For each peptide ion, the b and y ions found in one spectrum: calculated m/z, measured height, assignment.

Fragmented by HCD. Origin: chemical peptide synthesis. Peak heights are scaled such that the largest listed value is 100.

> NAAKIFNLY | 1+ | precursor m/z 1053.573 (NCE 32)
<peak mz="182.0812" i="1"/> [y1]
<peak mz="186.0873" i="50"/> [b2]
<peak mz="257.1244" i="64"/> [b3]
<peak mz="295.1652" i="3"/> [y2]
<peak mz="385.2194" i="31"/> [b4]
<peak mz="409.2082" i="2"/> [y3]
<peak mz="498.3035" i="100"/> [b5]
<peak mz="556.2766" i="1"/> [y4]
<peak mz="645.3719" i="43"/> [b6]
<peak mz="759.4148" i="18"/> [b7]
<peak mz="797.4556" i="12"/> [y6]
<peak mz="868.4927" i="7"/> [y7]
<peak mz="872.4988" i="18"/> [b8]
<peak mz="939.5298" i="1"/> [y8]

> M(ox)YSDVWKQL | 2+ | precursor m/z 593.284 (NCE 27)
<peak mz="132.1019" i="83"/> [y1]
<peak mz="260.1605" i="37"/> [y2]
<peak mz="311.1060" i="100"/> [b2]
<peak mz="388.2554" i="52"/> [y3]
<peak mz="513.1650" i="21"/> [b4]
<peak mz="527.7368" i="22"/> [b8^2+]
<peak mz="574.3348" i="38"/> [y4]
<peak mz="612.2334" i="18"/> [b5]
<peak mz="673.4032" i="17"/> [y5]
<peak mz="788.4301" i="24"/> [y6]
<peak mz="798.3127" i="22"/> [b6]
<peak mz="875.4622" i="66"/> [y7]
<peak mz="926.4077" i="20"/> [b7]

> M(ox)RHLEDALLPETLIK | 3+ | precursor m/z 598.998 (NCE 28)
<peak mz="147.1128" i="3"/> [y1]
<peak mz="187.1441" i="1"/> [y3^2+]
<peak mz="221.1050" i="1"/> [b3^2+]
<peak mz="260.1969" i="2"/> [y2]
<peak mz="277.6470" i="3"/> [b4^2+]
<peak mz="304.1438" i="1"/> [b2]
<peak mz="342.1683" i="10"/> [b5^2+]
<peak mz="350.7156" i="21"/> [y6^2+]
<peak mz="373.2809" i="1"/> [y3]
<peak mz="399.6818" i="36"/> [b6^2+]
<peak mz="407.2577" i="6"/> [y7^2+]
<peak mz="435.2003" i="100"/> [b7^2+]
<peak mz="474.3286" i="5"/> [y4]
<peak mz="491.7424" i="54"/> [b8^2+]
<peak mz="548.2844" i="15"/> [b9^2+]
<peak mz="596.8108" i="1"/> [b10^2+]
<peak mz="603.3712" i="3"/> [y5]
<peak mz="661.3321" i="1"/> [b11^2+]
<peak mz="683.3293" i="2"/> [b5]
<peak mz="700.4240" i="87"/> [y6]
<peak mz="711.8559" i="1"/> [b12^2+]
<peak mz="746.4245" i="1"/> [y13^2+]
<peak mz="768.3979" i="1"/> [b13^2+]
<peak mz="798.3563" i="4"/> [b6]
<peak mz="813.5081" i="20"/> [y7]
<peak mz="824.9400" i="1"/> [b14^2+]
<peak mz="869.3934" i="15"/> [b7]
<peak mz="926.5921" i="6"/> [y8]
<peak mz="982.4775" i="15"/> [b8]
<peak mz="997.6292" i="3"/> [y9]
<peak mz="1095.5615" i="6"/> [b9]
<peak mz="1112.6561" i="4"/> [y10]
<peak mz="1241.6987" i="1"/> [y11]

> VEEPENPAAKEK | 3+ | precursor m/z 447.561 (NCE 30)
<peak mz="147.1128" i="11"/> [y1]
<peak mz="229.1183" i="67"/> [b2]
<peak mz="276.1554" i="13"/> [y2]
<peak mz="322.1923" i="29"/> [y6^2+]
<peak mz="358.1609" i="10"/> [b3]
<peak mz="379.2138" i="6"/> [y7^2+]
<peak mz="404.2504" i="11"/> [y3]
<peak mz="443.7351" i="2"/> [y8^2+]
<peak mz="455.2137" i="3"/> [b4]
<peak mz="475.2875" i="28"/> [y4]
<peak mz="492.2614" i="100"/> [y9^2+]
<peak mz="546.3246" i="19"/> [y5]
<peak mz="556.7828" i="5"/> [y10^2+]
<peak mz="584.2562" i="4"/> [b5]
<peak mz="621.3041" i="6"/> [y11^2+]
<peak mz="643.3774" i="82"/> [y6]
<peak mz="698.2991" i="9"/> [b6]
<peak mz="757.4203" i="27"/> [y7]
<peak mz="886.4629" i="13"/> [y8]
<peak mz="983.5156" i="17"/> [y9]